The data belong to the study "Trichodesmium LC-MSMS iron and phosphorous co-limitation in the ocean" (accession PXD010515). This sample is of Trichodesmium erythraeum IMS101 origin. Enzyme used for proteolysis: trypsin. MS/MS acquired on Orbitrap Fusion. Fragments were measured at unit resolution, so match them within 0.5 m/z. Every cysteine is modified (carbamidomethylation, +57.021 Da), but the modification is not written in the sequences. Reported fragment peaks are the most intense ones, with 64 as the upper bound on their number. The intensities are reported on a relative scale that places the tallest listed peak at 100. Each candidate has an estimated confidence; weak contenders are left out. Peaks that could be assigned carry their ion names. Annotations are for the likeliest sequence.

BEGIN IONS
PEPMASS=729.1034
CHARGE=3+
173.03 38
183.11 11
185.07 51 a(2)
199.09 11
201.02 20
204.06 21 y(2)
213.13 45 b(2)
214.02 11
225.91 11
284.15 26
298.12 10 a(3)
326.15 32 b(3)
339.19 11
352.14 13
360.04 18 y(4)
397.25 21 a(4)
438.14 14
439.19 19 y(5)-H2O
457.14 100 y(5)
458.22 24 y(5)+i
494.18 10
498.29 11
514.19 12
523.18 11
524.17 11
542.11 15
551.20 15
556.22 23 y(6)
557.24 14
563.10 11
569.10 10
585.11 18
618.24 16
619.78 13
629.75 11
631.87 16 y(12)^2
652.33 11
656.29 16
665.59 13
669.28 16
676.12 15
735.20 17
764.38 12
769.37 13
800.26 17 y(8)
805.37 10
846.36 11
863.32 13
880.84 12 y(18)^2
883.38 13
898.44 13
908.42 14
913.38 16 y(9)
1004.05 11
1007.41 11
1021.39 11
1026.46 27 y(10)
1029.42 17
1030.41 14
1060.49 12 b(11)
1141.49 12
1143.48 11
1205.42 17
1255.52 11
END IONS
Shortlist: {"LVLVALLSGGHVLLEDVPGVGK": 0.99}
Modified residues: none
Theoretical neutral mass: 2184.2882 Da
Precursor error: +0.1 ppm
Cleavages seen: 12 of 21
Source protein: ATPase associated with various cellular activities, AAA_3 (Tery_1862, Q114F6)
Neutral mass: 2184.288 Da
Residues whose order the peaks leave open: L1-V2, A5-G10, E15-D16, G19-V20, G21-K22